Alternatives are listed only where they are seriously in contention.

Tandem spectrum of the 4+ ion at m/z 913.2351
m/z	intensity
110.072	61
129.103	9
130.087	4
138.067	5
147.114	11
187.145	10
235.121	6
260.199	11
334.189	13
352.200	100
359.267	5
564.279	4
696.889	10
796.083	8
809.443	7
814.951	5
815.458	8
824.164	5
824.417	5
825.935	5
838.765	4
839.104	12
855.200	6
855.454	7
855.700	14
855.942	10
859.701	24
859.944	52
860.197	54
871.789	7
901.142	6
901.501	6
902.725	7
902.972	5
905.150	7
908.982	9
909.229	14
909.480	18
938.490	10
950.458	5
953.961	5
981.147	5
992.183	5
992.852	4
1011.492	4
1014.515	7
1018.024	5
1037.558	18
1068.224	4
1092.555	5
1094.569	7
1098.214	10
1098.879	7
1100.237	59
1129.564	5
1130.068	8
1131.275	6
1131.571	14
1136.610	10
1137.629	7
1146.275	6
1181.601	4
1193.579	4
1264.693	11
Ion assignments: 352.200: b3 | 110.072: immonium H | 1100.237: y28^3+ | 860.197: y29^4+ 2nd isotope | 859.944: y29^4+ isotope | 859.701: y29^4+ | 909.480: prec-NH3^4+ 2nd isotope | 1037.558: y9 | 909.229: prec-NH3^4+ isotope | 334.189: b3-H2O | 839.104: b21^3+ isotope | 260.199: y2 | 147.114: y1 | 1264.693: y11 | 938.490: y8 | 696.889: y12^2+ | 187.145: a2 | 1136.610: y10 | 129.103: y1-H2O | 908.982: prec-NH3^4+ | 1130.068: b19^2+ isotope | 796.083: b20^3+ | 815.458: y14^2+ isotope | 871.789: b22^3+ | 809.443: y7 | 235.121: int(HP) | 359.267: y3 | 814.951: y14^2+ | 950.458: b9 | 1129.564: b19^2+ | 130.087: y1-NH3 | 564.279: b5 | 1193.579: b11 | 1011.492: b17^2+ | 838.765: b21^3+
Candidates, best first:
  TLHPDLGTDKDKEQWKEVHKQVVESAYEVIK	high, 90%
Modified residues: none
Calculated monoisotopic mass: 3648.8788 Da
Backbone bonds with an ion: 15 of 30
From protein: L-lactate dehydrogenase A chain (LDHA, P00338)
Order not shown by the fragments: T1-L2, P4-D5, L6-D9, K10-D11, K12-E17, V18-H19, S25-E28

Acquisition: Sample organism: Homo sapiens. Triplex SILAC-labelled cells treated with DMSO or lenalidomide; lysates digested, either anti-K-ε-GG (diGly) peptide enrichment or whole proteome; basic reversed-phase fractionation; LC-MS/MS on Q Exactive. Sample conditions: extract: whole proteome; method: triplex SILAC (light/medium/heavy), basic reversed-phase fractionation, Q Exactive; silac mix: light DMSO, medium lenalidomide 1 uM, heavy lenalidomide 10 uM; fraction: 16. Proteins were proteolysed with trypsin. MS2 fragmentation method: HCD.